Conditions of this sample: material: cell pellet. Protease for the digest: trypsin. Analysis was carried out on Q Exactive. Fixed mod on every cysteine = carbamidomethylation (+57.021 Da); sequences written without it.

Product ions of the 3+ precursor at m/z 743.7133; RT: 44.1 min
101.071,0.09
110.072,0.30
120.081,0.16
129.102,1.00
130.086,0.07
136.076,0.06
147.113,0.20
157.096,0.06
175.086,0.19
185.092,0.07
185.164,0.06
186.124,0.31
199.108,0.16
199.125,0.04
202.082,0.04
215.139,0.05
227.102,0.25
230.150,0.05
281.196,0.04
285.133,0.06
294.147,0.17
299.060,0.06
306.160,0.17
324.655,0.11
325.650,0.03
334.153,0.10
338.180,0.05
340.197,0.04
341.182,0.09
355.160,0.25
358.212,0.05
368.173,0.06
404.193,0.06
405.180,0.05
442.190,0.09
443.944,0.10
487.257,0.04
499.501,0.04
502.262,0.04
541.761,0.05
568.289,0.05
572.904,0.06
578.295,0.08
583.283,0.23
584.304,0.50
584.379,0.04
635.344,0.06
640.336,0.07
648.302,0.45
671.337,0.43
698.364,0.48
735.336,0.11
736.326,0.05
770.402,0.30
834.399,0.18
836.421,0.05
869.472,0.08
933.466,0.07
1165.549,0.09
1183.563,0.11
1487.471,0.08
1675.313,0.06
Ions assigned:
mz,ion
147.113,y1 +K
294.147,y2 +M[+15.9949]
648.302,y5 +PEQ
324.655,y5²⁺
735.336,y6 +S
368.173,y6²⁺
834.399,y7 +V
933.466,y8 +V
186.124,b2 +GK
698.364,b6
541.761,b10²⁺
1183.563,b11 +T
129.102,y1-H2O
130.086,y1-NH3
230.150,y2-CH4SO
404.193,y3-H2O
405.180,y3-NH3
584.304,y5-CH4SO
671.337,y6-CH4SO
770.402,y7-CH4SO
869.472,y8-CH4SO
281.196,b3-H2O
199.108,b4-NH3²⁺
1165.549,b11-H2O
583.283,b11-H2O²⁺
355.160,int PEQ
442.190,int SPEQ
101.071,imm(Q)
110.072,imm(H)
120.081,imm(F)
Suggested sequence: GKIDFHPETGTLVVSPEQM[+15.9949]K
Certainty: confident
PTMs: oxidation on M19
Molecular formula: C98H157N25O32S
Precursor mass error: +1.5 ppm
Intensity explained: 73%
Bond coverage: 10 of 19
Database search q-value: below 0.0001
Protein match: Outer membrane protein beta-barrel domain-containing protein (FUT82_05695, A0AAE6M798)
Neutral mass: 2228.118 Da